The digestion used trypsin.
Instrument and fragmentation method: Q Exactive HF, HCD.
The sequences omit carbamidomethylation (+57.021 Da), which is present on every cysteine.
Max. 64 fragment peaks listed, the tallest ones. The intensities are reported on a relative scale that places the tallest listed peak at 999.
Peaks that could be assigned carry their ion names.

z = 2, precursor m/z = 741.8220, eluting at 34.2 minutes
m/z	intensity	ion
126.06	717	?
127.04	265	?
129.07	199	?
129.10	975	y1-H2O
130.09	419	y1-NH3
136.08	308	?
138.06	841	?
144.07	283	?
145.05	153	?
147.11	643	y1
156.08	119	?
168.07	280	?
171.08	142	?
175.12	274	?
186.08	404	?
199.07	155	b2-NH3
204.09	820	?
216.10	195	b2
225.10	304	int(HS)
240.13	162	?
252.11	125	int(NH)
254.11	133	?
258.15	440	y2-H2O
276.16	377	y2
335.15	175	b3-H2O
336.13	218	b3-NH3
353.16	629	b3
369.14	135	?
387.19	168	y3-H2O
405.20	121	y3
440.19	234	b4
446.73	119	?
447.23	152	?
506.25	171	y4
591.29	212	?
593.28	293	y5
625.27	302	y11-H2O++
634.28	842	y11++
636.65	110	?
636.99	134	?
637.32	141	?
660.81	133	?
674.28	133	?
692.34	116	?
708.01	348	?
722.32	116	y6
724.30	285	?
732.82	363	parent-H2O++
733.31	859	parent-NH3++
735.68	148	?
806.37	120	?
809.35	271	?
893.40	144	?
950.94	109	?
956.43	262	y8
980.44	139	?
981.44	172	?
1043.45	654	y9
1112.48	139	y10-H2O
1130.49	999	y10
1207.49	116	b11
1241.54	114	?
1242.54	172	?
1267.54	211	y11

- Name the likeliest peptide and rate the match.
  TNHSSFSESTEEK
Posterior probability: 99%
Competing matches: none found
Likely co-fragmented peptide: VPTAASPANTASSSSSNTGSGGGTR, charge 3, m/z 741.35; its peaks: y1 175.12, y5 447.23, y7 591.29, y9 806.37, y10 893.40, y11 980.44, y14 1241.54